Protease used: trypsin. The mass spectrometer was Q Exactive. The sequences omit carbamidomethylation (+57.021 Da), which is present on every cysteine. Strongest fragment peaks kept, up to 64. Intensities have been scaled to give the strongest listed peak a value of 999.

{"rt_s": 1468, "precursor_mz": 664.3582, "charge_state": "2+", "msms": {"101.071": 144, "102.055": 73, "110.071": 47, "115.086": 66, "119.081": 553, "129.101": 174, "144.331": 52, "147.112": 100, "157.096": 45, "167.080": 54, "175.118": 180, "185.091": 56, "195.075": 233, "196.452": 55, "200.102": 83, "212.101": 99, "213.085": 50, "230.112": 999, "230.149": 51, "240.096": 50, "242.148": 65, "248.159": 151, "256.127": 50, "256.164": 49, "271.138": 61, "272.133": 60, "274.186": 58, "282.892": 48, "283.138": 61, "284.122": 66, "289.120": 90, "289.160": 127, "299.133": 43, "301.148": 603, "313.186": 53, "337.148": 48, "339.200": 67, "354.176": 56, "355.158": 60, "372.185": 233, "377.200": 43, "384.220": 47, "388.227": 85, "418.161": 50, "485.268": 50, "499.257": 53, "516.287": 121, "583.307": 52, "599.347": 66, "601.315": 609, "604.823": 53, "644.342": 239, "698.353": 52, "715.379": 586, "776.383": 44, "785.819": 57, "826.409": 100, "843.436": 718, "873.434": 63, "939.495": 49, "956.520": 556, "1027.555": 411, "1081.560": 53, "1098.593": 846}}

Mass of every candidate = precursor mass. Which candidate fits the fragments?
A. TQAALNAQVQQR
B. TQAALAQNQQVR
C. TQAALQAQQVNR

Chosen: C (TQAALQAQQVNR). Per candidate, the matched b and y ions number 9 for A, 11 for B and 14 for C.

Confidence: near certain
Peak assignments:
230.112,b(2)
1098.593,y(10)
843.436,y(7)
301.148,b(3)
715.379,y(6)
956.520,y(8)
1027.555,y(9)
644.342,y(5)
372.185,b(4)
175.118,y(1)
101.071,imm. Q
289.160,y(2)
516.287,y(4)
826.409,y(7)-NH3
212.101,b(2)-H2O
388.227,y(3)
200.102,internal QA
284.122,b(3)-NH3
242.148,internal LQ
283.138,b(3)-H2O
271.138,internal QAA
272.133,y(2)-NH3
355.158,b(4)-NH3
354.176,b(4)-H2O
1081.560,y(10)-NH3
499.257,y(4)-NH3
313.186,internal ALQ
698.353,y(6)-NH3
213.085,b(2)-NH3
485.268,b(5)
939.495,y(8)-NH3
256.164,internal AAL
384.220,internal QAAL